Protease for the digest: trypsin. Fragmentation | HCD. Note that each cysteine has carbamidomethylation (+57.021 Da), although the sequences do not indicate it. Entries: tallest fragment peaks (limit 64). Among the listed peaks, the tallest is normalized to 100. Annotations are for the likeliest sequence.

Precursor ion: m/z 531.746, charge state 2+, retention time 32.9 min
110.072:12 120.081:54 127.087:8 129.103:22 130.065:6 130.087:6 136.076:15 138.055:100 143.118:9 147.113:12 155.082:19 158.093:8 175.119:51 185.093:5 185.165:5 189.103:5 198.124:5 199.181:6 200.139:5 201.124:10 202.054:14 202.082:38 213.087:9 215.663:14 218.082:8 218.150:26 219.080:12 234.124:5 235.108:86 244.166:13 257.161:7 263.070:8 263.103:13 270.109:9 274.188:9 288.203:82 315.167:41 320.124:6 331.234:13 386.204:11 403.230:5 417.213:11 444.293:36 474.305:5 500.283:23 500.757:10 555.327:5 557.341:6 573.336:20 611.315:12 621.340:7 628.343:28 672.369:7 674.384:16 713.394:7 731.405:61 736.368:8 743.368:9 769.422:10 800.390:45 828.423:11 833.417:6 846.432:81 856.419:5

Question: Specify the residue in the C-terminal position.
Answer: R, that is, arginine.

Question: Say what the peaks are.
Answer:
y1	175.119
y2	288.203
y3	403.230
y4	500.283
y5	628.343
y6	743.368
y7	800.390
b2	263.103
b3	320.124
y1-NH3	158.093
y3-NH3	386.204
y5-NH3	611.315
a2	235.108
imm. F	120.081

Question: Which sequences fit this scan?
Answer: N[+0.9840]FGDQPDIR 98%

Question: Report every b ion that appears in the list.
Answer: b2 and b3.

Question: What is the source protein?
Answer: Splicing factor 3B subunit 3 (sf3b3, Q1LVE8, Danio rerio), residues 260 to 268; the same sequence is also encoded elsewhere (other genes: 1).

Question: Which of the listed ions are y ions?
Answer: y1, y2, y3, y4, y5, y6 and y7.

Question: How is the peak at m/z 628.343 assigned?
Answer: The ion at m/z 628.343 is y5, corresponding to the last 5 residues (QPDIR), charge 1+.